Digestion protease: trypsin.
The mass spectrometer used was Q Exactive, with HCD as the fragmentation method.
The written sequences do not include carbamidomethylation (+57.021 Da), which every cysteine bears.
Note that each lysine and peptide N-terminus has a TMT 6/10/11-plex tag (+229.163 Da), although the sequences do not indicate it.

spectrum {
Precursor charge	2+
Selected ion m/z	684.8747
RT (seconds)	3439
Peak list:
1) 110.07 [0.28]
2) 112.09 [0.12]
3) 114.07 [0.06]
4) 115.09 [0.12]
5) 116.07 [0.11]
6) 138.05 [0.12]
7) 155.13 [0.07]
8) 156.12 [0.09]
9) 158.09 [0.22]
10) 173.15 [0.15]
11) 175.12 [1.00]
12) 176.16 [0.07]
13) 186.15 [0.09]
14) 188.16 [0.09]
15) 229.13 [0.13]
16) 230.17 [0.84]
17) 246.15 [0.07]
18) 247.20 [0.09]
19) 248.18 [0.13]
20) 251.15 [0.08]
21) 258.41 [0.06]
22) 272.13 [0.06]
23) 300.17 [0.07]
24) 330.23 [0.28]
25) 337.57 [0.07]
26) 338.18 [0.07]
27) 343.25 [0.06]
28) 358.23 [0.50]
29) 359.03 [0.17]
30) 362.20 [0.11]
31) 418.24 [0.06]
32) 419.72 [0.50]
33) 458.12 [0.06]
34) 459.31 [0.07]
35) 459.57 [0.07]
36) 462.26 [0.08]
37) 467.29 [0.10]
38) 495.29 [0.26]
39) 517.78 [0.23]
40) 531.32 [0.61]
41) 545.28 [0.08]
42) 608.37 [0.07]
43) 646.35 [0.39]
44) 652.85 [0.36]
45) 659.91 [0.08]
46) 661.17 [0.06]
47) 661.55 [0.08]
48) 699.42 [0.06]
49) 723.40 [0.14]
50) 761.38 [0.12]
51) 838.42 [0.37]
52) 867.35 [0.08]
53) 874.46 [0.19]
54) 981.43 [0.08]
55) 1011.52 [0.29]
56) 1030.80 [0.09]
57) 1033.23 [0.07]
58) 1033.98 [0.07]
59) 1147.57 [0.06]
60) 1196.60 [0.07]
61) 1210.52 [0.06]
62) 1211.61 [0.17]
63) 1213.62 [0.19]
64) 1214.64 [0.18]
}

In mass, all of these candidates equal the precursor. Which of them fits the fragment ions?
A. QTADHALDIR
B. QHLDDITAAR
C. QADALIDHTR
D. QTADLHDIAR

QHLDDITAAR, option B. Tally of matched b and y ions: 3 for A, 14 for B, 3 for C and 4 for D.

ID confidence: confident, 99%
Assignments: y1 +R (175.12); y2 +A (246.15); y4 +TA (418.24); y5 +I (531.32); y6 +D (646.35); y7 +D (761.38); y8 +L (874.46); y9 +H (1011.52); b1 +Q (358.23); b2 +H (495.29); b3 +L (608.37); b4 +D (723.40); b5 +D (838.42); b5++ (419.72); y1-NH3 (158.09); y2-NH3 (229.13); y3-NH3 (300.17); b7-H2O++ (517.78); a1 (330.23); a2 (467.29); int HL (251.15); Imm-H (110.07); Imm-R-NH3 (112.09); cleaved tag (230.17)